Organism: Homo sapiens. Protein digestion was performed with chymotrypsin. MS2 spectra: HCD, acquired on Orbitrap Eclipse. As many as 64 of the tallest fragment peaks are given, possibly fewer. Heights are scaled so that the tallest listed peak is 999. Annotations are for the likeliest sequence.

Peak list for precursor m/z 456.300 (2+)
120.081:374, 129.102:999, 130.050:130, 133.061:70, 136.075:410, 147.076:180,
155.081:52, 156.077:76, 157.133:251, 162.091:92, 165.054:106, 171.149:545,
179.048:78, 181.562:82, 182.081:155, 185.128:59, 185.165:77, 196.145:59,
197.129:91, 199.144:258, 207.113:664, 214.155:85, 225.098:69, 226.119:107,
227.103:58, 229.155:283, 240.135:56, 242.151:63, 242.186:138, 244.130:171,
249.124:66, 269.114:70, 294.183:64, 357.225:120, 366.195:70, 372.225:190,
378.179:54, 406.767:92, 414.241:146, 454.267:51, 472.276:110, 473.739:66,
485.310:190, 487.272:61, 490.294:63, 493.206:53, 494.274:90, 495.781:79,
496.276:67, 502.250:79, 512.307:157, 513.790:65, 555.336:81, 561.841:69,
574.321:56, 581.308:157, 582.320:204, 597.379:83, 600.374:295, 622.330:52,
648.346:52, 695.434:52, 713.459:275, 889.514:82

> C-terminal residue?
Leucine or isoleucine, symbol L/I.

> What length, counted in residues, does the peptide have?
8 residues in total.

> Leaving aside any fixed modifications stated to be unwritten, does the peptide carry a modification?
No, none to report.

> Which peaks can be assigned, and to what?
229.155	y(2)
472.276	y(4)
600.374	y(5)
713.459	y(6)
357.225	y(6)++
406.767	y(7)++
199.144	b(2)
454.267	y(4)-H2O
695.434	y(6)-H2O
171.149	a(2)
372.225	KDK internal
485.310	IKDK internal

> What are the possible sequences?
VVIKDKPL
Reliability: confident
Not ruled out: none found

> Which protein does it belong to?
Serine/threonine-protein kinase BRSK2 (BRSK2, Q8IWQ3), residues 536 to 543.